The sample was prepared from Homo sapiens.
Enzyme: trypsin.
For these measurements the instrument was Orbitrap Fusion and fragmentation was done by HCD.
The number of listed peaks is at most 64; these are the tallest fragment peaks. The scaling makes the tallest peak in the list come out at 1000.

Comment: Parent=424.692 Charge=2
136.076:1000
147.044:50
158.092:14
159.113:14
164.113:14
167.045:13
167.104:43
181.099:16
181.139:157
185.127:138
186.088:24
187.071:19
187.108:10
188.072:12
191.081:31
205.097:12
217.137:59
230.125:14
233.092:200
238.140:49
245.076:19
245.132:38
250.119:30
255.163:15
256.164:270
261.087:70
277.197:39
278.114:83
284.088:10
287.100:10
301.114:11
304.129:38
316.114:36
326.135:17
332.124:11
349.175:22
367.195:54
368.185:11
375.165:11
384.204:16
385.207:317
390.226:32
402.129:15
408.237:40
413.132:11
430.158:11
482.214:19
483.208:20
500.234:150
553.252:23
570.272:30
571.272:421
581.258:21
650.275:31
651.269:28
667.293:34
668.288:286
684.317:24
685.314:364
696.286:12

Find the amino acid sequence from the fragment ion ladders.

A neutral mass of 847.369 Da follows from the precursor at m/z 424.692 with charge 2+.

y series | from C-terminus | start H2O + H+ (19.018):
y1 185.127: +166.109 = R(+10.01)
y2 256.164: +71.037 = A
y3 385.207: +129.043 = E
y4 500.234: +115.027 = D
y5 571.272: +71.038 = A
y6 685.314: +114.042 = N
From the final y ion to the whole peptide (MH+): 163.06 = Y

matched_peptide = YNADEAR(+10); calculated_mass = 847.370 Da.

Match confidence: near certain, 99%
Labelled peaks: 185.127 = y1, 256.164 = y2, 385.207 = y3, 500.234 = y4, 571.272 = y5, 685.314 = y6, 278.114 = b2, 367.195 = y3-H2O, 483.208 = y4-NH3, 668.288 = y6-NH3, 261.087 = b2-NH3, 332.124 = b3-NH3, 250.119 = a2, 158.092 = internal-NA-CO, 186.088 = internal-NA, 187.071 = internal-AD, 245.076 = internal-DE, 301.114 = internal-NAD, 316.114 = internal-ADE, 430.158 = internal-NADE, 136.076 = imm. Y